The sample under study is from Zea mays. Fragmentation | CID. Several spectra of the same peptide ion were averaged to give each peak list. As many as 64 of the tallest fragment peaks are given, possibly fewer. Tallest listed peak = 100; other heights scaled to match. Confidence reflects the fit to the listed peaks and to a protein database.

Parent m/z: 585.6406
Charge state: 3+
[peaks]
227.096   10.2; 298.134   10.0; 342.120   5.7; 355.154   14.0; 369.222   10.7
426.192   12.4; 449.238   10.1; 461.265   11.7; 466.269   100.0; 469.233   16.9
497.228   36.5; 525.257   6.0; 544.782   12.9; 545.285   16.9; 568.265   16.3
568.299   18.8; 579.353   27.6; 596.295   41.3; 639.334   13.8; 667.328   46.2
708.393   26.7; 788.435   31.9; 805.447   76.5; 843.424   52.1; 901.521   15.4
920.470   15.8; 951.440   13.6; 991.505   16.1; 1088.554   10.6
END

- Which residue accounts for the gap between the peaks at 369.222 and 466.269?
  A gap of 97.047 fits proline (P), residue mass 97.053.

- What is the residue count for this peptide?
  18 amino acid residues.

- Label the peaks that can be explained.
  466.27 y4; 805.45 y7; 667.33 b8; 596.30 b7; 497.23 b6; 579.35 y5; 708.39 y6; 568.30 a7; 545.29 y10++ 13C; 469.23 a6; 991.51 y9; 920.47 y8; 355.15 b4; 639.33 a8; 544.78 y10++; 426.19 b5; 369.22 y3; 1088.55 y10; 227.10 b2; 449.24 y4-NH3; 298.13 b3; 342.12 internal DPE

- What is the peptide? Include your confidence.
  PEAGAAVAPADPELPPPR
How sure: high, 99%